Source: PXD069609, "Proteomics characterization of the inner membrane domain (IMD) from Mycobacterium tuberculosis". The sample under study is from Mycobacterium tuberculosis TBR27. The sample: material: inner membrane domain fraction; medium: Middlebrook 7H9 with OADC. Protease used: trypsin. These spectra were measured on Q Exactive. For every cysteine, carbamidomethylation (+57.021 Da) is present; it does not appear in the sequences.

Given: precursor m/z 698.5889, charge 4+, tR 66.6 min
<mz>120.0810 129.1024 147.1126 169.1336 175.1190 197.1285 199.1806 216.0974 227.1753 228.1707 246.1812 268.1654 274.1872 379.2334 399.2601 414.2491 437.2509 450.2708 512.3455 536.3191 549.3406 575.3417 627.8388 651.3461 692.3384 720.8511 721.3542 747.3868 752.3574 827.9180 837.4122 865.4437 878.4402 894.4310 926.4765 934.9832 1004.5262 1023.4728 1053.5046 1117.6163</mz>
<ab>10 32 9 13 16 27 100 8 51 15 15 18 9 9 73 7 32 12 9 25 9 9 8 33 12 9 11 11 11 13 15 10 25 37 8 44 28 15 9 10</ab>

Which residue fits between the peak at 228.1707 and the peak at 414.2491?
Observed 186.0784, residue mass 186.0793, matched to tryptophan (W).

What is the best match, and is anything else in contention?
VKWYDPDKGFGFLSQEGGEDVYVR 99%

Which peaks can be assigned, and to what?
175.12 = y1, 274.19 = y2, 437.25 = y3, 536.32 = y4, 651.35 = y5, 837.41 = y7, 894.43 = y8, 1023.47 = y9, 228.17 = b2, 414.25 = b3, 692.34 = b5, 720.85 = b12(2+), 120.08 = imm(F), 721.35 = b12(2+) M+1
Likely also present: LILTADVDHLGSIGDTVEVK (3+), giving 147.11 = y1, 227.18 = b2, 246.18 = y2, 512.35 = b5, 575.34 = y5, 747.39 = y7, 1004.53 = y10, 1117.62 = y11